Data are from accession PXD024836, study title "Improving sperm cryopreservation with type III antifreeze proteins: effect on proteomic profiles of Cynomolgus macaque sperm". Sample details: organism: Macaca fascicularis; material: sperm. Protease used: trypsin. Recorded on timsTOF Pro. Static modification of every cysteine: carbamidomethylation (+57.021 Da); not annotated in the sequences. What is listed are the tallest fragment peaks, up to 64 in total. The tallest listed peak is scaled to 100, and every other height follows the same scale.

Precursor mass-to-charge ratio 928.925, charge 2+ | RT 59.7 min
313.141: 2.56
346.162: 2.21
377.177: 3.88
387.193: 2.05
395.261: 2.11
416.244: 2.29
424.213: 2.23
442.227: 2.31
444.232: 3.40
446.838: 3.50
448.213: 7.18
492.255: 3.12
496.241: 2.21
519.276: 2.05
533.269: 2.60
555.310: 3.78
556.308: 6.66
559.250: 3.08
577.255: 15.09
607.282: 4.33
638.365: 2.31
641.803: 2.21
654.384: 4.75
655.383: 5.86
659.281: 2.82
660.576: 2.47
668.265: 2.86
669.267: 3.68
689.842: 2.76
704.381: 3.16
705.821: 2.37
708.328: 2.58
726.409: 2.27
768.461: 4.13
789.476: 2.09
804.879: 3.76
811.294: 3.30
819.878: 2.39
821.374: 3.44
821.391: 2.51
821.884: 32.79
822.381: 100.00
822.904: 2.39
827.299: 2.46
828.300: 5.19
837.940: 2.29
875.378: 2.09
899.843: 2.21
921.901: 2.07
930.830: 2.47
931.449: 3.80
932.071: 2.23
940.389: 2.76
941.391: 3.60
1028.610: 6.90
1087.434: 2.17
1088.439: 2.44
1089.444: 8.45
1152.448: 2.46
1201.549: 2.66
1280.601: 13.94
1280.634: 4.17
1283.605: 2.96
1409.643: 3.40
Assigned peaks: 492.255 = y4; 607.282 = y5; 1280.601 = y11; 1409.643 = y12; 804.879 = y14²⁺; 377.177 = b3; 448.213 = b4; 577.255 = b5; 559.250 = b5-H2O
First choice: TFQAEPCAFVVDMSVR, highly likely, 90%
Mods: only the fixed ones; Elemental formula: C81H125N21O25S2; Calculated mass: 1855.8597 Da; Share of listed intensity explained: 16%; Bond coverage: 6 of 15; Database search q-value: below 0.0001; Order not shown by the fragments: T1-F2, P6-V11, M13-R16